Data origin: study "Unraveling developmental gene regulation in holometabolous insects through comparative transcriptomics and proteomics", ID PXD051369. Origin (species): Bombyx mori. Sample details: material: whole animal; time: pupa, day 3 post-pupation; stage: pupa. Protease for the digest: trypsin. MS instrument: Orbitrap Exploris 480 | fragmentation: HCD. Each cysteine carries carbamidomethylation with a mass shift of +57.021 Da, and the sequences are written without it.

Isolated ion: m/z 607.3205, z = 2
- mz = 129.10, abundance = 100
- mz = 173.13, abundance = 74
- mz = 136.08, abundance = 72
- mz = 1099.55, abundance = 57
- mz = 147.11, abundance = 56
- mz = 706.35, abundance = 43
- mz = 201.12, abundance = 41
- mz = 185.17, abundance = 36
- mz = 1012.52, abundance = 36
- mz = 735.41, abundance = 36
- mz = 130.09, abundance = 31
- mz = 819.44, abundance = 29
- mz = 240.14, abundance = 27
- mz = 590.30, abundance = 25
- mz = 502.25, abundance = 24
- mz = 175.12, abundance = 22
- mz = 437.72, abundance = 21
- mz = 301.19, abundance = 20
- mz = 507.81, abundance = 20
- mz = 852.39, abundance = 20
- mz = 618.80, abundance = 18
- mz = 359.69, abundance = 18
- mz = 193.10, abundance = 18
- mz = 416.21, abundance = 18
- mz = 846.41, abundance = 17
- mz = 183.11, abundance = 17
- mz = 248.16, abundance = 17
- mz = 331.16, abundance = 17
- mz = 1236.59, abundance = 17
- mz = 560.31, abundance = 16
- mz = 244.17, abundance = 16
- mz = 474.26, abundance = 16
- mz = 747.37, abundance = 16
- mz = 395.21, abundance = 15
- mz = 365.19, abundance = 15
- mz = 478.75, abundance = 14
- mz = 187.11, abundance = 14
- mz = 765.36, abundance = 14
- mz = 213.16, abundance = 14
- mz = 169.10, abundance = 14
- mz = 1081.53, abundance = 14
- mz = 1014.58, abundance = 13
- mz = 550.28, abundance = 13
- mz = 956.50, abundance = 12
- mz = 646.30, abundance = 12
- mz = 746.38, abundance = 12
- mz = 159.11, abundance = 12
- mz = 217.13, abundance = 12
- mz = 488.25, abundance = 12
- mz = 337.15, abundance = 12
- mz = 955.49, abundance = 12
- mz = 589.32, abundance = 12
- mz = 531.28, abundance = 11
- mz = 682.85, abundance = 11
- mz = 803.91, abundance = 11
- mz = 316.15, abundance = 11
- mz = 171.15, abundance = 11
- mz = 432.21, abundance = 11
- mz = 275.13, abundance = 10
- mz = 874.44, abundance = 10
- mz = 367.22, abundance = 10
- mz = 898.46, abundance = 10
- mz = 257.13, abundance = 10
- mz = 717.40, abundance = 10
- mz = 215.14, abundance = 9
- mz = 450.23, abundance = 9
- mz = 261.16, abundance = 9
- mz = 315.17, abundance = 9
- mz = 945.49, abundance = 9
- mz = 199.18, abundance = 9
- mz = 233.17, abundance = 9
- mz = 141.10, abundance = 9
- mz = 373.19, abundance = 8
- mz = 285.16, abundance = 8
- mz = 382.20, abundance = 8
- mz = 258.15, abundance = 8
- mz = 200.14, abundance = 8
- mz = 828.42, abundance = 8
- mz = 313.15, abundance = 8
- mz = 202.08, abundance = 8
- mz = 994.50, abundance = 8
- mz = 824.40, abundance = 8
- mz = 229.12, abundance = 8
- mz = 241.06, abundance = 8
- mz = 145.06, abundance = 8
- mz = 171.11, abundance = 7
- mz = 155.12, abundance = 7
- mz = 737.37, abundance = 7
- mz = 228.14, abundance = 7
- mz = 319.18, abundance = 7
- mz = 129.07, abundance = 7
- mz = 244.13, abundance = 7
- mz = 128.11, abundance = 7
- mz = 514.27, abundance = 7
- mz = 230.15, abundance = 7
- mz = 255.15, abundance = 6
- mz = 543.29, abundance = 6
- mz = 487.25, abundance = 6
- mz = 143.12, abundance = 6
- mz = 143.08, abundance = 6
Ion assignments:
| m/z | ion |
|---|---|
| 175.12 | y1 +R |
| 706.35 | y6 |
| 819.44 | y7 +I |
| 956.50 | y8 +H |
| 478.75 | y8(2+) |
| 514.27 | y9(2+) +A |
| 187.11 | b2 +VS |
| 258.15 | b3 +A |
| 395.21 | b4 +H |
| 255.15 | y2-17 |
| 169.10 | b2-18 |
| 240.14 | b3-18 |
| 159.11 | a2 |
| 230.15 | a3 |
Top candidate: VSAHIGEFTPR
Probability correct: 0.90
Modifications: none
Molecular formula: C54H84N16O16
Backbone bonds with an ion: 5 of 10
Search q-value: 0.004
Stretches of unproven order: V1-S2, G6-P10